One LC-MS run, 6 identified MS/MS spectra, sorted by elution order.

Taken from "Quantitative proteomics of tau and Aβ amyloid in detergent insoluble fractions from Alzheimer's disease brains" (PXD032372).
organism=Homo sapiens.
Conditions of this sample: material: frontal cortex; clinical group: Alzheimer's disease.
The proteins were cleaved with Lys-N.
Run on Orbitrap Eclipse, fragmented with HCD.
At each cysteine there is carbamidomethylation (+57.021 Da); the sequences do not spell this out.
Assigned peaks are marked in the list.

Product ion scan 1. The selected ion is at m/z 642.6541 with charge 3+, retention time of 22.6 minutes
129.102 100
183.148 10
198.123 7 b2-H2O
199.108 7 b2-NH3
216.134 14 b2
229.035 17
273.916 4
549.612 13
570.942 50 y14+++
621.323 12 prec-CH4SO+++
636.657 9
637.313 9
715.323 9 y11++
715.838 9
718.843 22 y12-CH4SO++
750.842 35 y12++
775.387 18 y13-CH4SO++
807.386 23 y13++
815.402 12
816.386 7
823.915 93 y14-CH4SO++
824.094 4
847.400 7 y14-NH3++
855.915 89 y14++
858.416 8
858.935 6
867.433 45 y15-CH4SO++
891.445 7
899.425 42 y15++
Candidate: KSPLAQM(ox)EEERREHVA, probability 0.90
Backbone bonds with an ion: 5 of 15 | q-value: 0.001

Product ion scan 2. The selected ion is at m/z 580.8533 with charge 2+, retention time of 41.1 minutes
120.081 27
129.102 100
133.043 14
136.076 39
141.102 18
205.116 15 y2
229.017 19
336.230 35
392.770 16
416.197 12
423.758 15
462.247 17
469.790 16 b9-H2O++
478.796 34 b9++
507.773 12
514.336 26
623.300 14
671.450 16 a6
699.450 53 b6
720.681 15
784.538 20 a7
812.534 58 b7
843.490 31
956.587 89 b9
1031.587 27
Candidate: KRSTLIISGVS, probability 0.90
Backbone bonds with an ion: 3 of 10 | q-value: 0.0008

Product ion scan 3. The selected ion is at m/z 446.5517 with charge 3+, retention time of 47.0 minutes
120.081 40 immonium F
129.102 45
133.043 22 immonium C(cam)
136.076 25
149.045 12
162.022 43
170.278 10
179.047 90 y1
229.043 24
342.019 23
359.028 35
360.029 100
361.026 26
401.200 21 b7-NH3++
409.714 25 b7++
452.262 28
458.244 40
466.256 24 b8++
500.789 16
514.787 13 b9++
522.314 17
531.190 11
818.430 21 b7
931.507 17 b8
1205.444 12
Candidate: KSARNFNLPMC, probability 0.90
Backbone bonds with an ion: 4 of 10 | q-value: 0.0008

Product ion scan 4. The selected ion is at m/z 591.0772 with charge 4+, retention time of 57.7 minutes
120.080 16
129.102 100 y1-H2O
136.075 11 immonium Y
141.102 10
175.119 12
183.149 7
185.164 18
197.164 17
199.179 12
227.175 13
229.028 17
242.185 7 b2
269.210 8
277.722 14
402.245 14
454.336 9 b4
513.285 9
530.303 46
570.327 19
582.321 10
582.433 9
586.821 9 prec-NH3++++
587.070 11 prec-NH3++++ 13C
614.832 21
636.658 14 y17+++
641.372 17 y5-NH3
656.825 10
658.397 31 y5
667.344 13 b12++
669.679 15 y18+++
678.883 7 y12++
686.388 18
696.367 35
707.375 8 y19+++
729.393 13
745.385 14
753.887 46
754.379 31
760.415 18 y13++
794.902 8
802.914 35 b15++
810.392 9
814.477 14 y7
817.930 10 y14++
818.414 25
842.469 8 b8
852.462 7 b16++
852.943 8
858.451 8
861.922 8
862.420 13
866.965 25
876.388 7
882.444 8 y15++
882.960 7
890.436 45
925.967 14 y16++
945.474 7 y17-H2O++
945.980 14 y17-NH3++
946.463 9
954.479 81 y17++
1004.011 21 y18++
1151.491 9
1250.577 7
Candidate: KLLVGSEDYGRDLTGVQNLRK, probability 0.85; alternatively KKLLVGSEDYGRDLTGVQNLR, probability 0.10
Backbone bonds with an ion: 12 of 20 | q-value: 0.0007

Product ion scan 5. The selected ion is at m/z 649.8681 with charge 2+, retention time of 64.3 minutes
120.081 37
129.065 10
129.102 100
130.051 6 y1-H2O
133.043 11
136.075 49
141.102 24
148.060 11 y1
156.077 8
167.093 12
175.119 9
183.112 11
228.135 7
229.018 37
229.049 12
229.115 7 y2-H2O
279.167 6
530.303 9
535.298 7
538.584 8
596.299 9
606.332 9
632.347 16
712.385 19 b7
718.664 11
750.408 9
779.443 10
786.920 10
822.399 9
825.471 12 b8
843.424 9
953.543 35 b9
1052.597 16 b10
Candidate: KILQDGGLQVVE, probability 0.90
Backbone bonds with an ion: 5 of 11 | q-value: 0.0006

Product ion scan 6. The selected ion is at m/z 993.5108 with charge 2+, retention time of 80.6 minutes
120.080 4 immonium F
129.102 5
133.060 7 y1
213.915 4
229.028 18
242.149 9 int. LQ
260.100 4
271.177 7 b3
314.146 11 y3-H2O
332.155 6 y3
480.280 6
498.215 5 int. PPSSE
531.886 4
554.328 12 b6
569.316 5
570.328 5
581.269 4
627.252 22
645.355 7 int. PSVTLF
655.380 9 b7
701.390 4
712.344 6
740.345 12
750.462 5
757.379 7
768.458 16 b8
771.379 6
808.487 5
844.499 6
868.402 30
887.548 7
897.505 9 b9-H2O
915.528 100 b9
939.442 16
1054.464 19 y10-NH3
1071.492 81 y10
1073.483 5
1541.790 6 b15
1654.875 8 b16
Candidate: KAAPSVTLFPPSSEELQAN, probability 0.90
Backbone bonds with an ion: 8 of 18 | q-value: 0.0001